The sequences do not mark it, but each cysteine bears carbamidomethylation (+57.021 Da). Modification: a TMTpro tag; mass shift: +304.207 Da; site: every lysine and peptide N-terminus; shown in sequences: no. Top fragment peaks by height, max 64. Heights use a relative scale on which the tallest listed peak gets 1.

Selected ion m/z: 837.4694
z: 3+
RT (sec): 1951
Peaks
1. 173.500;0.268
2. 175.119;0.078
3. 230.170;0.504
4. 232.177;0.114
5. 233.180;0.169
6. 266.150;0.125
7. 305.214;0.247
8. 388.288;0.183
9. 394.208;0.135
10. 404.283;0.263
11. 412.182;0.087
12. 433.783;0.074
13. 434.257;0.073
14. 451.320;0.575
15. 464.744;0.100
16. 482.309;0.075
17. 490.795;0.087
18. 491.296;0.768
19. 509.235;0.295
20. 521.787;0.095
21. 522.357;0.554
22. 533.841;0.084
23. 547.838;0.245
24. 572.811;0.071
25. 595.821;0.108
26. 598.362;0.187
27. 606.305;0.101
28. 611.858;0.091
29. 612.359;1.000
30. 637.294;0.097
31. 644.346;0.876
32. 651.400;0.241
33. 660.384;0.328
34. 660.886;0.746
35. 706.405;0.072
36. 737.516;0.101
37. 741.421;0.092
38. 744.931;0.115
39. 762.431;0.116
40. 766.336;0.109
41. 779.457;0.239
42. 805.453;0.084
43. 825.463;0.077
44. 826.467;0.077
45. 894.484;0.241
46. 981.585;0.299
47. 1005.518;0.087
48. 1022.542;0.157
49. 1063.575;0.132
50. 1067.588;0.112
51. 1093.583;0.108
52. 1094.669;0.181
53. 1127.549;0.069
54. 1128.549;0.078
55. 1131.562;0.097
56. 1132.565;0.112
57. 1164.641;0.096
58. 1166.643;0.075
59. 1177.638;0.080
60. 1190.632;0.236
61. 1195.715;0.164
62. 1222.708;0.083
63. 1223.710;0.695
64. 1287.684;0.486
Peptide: KEDLEPPAQDQEAK
Certainty: 99%
PTMs: only the fixed ones; Precursor mass error: +0.7 ppm; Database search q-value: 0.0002; Organism: Rattus norvegicus; Observed mass: 2509.386 Da; Order taken from the database: none
Peaks accounted for: {"internal PPA": 266.150, "cleaved tag": 305.214, "internal PPAQ": 394.208, "internal PAQD": 412.182, "b(2)(2+)": 433.783, "y(1)": 451.320, "b(3)(2+)": 491.296, "internal PPAQD": 509.235, "y(2)": 522.357, "b(4)(2+)": 547.838, "y(8)(2+)": 595.821, "b(5)(2+)": 612.359, "internal PPAQDQ": 637.294, "y(9)(2+)": 644.346, "y(3)": 651.400, "b(6)(2+)": 660.886, "b(1)": 737.516, "b(8)(2+)": 744.931, "y(4)-NH3": 762.431, "y(4)": 779.457, "y(5)": 894.484, "b(3)": 981.585, "y(6)-NH3": 1005.518, "y(6)": 1022.542, "y(7)": 1093.583, "b(4)": 1094.669, "y(8)": 1190.632, "a(5)": 1195.715, "b(5)": 1223.710, "y(9)": 1287.684}

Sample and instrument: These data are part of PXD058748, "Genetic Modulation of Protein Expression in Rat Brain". The specimen is from Rattus norvegicus. Conditions of this sample: material: whole brain. Digestion protease: trypsin. The instrument was Orbitrap Fusion, and the fragmentation method was HCD.